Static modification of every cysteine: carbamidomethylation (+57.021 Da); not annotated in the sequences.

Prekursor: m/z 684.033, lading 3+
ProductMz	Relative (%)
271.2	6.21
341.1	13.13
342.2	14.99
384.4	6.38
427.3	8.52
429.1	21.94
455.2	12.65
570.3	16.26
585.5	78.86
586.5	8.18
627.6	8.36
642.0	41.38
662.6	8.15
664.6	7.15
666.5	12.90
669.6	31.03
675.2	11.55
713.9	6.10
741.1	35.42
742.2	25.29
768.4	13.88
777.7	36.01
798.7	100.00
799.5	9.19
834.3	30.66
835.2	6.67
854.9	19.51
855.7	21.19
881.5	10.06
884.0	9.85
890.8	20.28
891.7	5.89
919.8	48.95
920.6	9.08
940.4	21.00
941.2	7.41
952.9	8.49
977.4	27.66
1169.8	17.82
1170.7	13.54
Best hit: PDEIDVVIPANDDAIRAVK, very strong, 99%
Modified residues: none
Chemical formula: C89H148N24O31
Calculated mass: 2049.0742 Da
Explained intensity: 61%
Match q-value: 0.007
Measured neutral mass: 2049.077 Da
Specificity: one end was not made by the enzyme
Ions assigned:
y11 1169.8
y11++ 585.5
y12++ 642.0
y14++ 741.1
y15++ 798.7
y16++ 854.9
y17++ 919.8
y18++ 977.4
b3 342.2
b4 455.2
b5 570.3
b6 669.6
b7 768.4
b8 881.5
b18++ 952.9
a4 427.3
y11 iso1 1170.7

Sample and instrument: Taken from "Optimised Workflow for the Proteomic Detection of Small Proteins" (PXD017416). The sample material stems from Bacillus subtilis subsp. subtilis str. 168. Peptides were generated by digestion with trypsin. The peptide ions were fragmented by CID. Expect fragment mass errors of up to 0.5 m/z.